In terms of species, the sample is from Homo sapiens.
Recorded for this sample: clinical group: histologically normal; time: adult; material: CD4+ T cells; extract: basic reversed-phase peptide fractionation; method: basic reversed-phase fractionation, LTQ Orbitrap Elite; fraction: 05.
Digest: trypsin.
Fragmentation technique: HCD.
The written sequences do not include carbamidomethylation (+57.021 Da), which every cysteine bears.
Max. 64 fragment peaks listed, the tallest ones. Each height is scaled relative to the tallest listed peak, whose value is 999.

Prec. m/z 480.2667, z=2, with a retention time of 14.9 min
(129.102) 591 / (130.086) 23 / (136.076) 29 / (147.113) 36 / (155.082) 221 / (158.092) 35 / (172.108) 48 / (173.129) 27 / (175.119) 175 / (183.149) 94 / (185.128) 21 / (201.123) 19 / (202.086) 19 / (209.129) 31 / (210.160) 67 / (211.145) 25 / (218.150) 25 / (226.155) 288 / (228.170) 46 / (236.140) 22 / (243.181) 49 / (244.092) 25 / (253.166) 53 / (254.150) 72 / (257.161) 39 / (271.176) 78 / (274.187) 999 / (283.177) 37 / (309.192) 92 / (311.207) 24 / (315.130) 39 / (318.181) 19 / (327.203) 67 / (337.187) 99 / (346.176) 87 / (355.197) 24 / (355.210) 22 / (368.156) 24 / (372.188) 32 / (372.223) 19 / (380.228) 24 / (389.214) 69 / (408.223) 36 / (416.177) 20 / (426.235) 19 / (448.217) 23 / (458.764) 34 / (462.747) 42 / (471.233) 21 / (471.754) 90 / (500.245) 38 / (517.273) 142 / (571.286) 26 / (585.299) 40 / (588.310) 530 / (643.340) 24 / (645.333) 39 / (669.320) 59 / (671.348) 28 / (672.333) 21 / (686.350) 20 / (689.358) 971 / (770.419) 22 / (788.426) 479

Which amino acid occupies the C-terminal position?
Arginine, R.

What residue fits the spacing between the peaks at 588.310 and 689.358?
That is a gap of 101.048, so it matches threonine (T) (residue mass 101.048).

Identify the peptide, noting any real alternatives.
[+43.0058]-KVTAQDVR - 99%

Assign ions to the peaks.
158.092: y1-NH3+ | 172.108: b1+ | 173.129: internal VT-CO | 175.119: y1+ | 201.123: internal VT | 243.181: a2+ | 244.092: internal QD | 253.166: b2-H2O+ | 254.150: b2-NH3+ | 257.161: y2-NH3+ | 271.176: b2+ | 274.187: y2+ | 315.130: internal AQD | 355.197: b3-NH3+ | 372.188: y3-NH3+ | 372.223: b3+ | 389.214: y3+ | 416.177: internal TAQD | 426.235: b4-NH3+ | 471.754: precursor-NH3++ | 500.245: y4-NH3+ | 517.273: y4+ | 571.286: y5-NH3+ | 588.310: y5+ | 669.320: b6-NH3+ | 671.348: y6-H2O+ | 672.333: y6-NH3+ | 686.350: b6+ | 689.358: y6+ | 770.419: y7-H2O+ | 788.426: y7+

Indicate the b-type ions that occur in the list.
b1, b2, b3 and b6.

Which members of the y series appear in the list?
y1, y2, y3, y4, y5, y6 and y7.

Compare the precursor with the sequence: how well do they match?
Using the theoretical m/z of 480.2671, one obtains an error of -0.8 ppm.

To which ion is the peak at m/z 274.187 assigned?
The peak at m/z 274.187 is y2+: the last 2 residues (VR), charge 1+.